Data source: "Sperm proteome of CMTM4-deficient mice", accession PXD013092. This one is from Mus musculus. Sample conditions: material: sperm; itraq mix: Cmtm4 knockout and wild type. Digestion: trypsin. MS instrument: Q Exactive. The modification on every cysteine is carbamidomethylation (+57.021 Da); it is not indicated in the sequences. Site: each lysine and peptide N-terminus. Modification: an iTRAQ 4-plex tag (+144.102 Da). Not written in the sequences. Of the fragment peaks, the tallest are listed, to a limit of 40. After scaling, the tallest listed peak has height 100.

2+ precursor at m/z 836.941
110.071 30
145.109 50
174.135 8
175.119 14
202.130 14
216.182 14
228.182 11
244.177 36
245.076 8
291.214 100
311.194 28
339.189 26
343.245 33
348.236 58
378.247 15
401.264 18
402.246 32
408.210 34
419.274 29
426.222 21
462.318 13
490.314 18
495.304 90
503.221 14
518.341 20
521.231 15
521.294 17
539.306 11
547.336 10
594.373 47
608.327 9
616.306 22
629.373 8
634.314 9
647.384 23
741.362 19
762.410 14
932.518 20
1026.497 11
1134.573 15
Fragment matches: y1 291.214, y2 419.274, y3 518.341, y4 647.384, y5 762.410, y7 932.518, y9 1134.573, b1 202.130, b2 339.189, b3 426.222, b4 539.306, b6 741.362, b9 1026.497, y2-H2O 401.264, y2-NH3 402.246, y4-H2O 629.373, b3-H2O 408.210, b4-H2O 521.294, b5-H2O 608.327, a1 174.135, a2 311.194, int. DE 245.076, H immonium 110.071, whole tag 145.109
Peptide: GHSLSDGLDEVQK
Estimated probability: 99%
Alternatives: none close
Modifications: only the fixed ones
Theoretical neutral mass: 1671.8671 Da
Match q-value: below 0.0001
Protein match: Metaxin-2 (Mtx2, O88441)
Residues: 96-108
Measured neutral mass: 1671.867 Da
Order not fixed by the main ion series: S5-D6, G7-L8